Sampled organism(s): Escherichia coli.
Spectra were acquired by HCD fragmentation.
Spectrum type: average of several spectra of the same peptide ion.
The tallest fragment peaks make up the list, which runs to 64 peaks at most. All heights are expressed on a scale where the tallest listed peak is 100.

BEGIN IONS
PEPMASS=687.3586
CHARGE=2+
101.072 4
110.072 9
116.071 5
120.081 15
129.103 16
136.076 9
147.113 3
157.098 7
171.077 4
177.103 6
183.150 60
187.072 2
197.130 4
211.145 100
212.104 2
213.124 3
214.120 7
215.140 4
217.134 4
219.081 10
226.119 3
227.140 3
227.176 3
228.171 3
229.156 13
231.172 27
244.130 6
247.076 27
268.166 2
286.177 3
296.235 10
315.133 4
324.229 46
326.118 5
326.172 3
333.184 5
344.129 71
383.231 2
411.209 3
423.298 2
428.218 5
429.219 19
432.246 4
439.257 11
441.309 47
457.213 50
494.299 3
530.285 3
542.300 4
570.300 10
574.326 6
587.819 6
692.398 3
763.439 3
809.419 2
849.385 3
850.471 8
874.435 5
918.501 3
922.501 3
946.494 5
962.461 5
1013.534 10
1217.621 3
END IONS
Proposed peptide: GVGFYSAFIVADK (confidence 0.90)
Theoretical neutral mass: 1372.7027 Da; Share of listed intensity explained: 13%; Cleavages seen: 8 of 12; Taxon: Escherichia coli; Stretches of unproven order: G1-V2, F8-I9, V10-D12
Explained peaks:
y1+: 147.113
y4+: 432.246
y6+: 692.398
y7+: 763.439
y8+: 850.471
y9+: 1013.534
y11+: 1217.621
b2+: 157.098
b3+: 214.120
y2-H2O+: 244.130
a2+: 129.103
immonium F: 120.081
immonium Y: 136.076